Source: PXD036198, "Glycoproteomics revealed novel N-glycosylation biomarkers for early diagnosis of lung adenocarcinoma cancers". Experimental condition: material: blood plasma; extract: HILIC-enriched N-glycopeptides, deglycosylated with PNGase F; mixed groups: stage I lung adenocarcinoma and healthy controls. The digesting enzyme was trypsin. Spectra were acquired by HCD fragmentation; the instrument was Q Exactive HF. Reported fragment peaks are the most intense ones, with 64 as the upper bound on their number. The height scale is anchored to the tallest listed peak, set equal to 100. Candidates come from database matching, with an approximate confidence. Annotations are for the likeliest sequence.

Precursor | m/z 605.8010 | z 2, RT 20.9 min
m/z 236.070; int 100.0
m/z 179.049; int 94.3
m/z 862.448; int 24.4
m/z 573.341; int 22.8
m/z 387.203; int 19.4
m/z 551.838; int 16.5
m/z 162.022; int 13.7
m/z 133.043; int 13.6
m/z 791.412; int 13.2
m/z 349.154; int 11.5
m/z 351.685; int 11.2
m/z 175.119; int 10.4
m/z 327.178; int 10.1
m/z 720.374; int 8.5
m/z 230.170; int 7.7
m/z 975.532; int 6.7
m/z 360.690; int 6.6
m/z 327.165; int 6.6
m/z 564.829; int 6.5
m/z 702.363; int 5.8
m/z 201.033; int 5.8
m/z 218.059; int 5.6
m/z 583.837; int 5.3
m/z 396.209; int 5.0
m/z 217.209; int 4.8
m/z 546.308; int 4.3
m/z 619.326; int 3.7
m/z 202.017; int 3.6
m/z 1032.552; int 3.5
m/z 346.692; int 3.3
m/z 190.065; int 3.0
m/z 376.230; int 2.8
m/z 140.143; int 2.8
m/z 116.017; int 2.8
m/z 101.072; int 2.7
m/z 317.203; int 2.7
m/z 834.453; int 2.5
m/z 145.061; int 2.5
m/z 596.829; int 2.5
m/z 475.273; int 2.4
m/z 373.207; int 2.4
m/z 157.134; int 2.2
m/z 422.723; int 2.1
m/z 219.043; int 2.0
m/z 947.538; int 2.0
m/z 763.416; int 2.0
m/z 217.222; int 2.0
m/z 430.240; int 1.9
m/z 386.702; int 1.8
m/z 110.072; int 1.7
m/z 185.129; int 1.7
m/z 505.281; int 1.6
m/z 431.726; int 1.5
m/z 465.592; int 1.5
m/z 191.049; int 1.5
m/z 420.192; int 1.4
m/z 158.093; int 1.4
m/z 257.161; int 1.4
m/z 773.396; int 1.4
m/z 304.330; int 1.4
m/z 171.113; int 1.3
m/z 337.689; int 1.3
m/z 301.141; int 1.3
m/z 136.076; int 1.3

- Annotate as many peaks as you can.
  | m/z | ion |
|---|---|
| 179.049 | y1 +C(+57.02) |
| 236.070 | y2 +G |
| 349.154 | y3 +L |
| 420.192 | y4 +A |
| 317.203 | b1 +(+229.16)-S |
| 505.281 | b3 +TS |
| 619.326 | b5 +GG |
| 720.374 | b6 +T |
| 791.412 | b7 +A |
| 862.448 | b8 +A |
| 975.532 | b9 +L |
| 1032.552 | b10 +G |
| 218.059 | y2-H2O |
| 702.363 | b6-H2O |
| 773.396 | b7-H2O |
| 763.416 | a7 |
| 834.453 | a8 |
| 947.538 | a9 |
| 145.061 | int SG |
| 157.134 | int AL-CO |
| 171.113 | int LG |
| 185.129 | int AL |
| 133.043 | immonium C(cam) |
| 230.170 | tag ion |

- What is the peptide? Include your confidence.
  (+229.16)-STSGGTAALGC(+57.02)
Estimated confidence: very high